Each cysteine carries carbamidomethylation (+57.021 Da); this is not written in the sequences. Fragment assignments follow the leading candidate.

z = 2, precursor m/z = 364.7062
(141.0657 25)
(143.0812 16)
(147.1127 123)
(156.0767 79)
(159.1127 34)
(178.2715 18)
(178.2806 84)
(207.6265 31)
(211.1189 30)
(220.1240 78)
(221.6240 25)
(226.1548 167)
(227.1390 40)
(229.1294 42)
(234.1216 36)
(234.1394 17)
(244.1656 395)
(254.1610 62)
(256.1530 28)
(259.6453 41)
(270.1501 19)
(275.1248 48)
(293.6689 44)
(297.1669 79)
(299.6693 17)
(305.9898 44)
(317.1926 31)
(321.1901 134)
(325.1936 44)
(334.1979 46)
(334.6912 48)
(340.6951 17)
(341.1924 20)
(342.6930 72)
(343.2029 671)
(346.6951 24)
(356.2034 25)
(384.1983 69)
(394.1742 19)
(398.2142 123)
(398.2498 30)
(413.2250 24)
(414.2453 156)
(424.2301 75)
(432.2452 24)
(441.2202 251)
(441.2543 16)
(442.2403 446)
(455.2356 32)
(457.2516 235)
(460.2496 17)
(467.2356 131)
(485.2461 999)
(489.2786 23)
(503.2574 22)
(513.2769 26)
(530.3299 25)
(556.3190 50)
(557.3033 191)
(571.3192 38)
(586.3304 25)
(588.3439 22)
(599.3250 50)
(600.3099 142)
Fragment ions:
| m/z | ion |
|---|---|
| 147.11 | y1+ +K |
| 244.17 | y2+ +P |
| 254.16 | b2+ +RP |
| 398.21 | b4+ +GS |
| 485.25 | b5+ +S |
| 226.15 | y2-H2O+ |
| 227.14 | y2-NH3+ |
| 467.24 | b5-H2O+ |
| 234.12 | b5-H2O++ |
| 457.25 | a5+ |
Peptide call: RPGSSPK
Certainty: tentative, 45%
Also possible: GRSPSPK (speculative, 30%)

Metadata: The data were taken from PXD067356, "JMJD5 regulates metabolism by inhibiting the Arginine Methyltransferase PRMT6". Species in the dataset: Homo sapiens and Mus musculus. Sample details: genotype: JMJD5 wild type. The digest was prepared with trypsin. Instrument used: Orbitrap Fusion Lumos. Fragmentation used: HCD.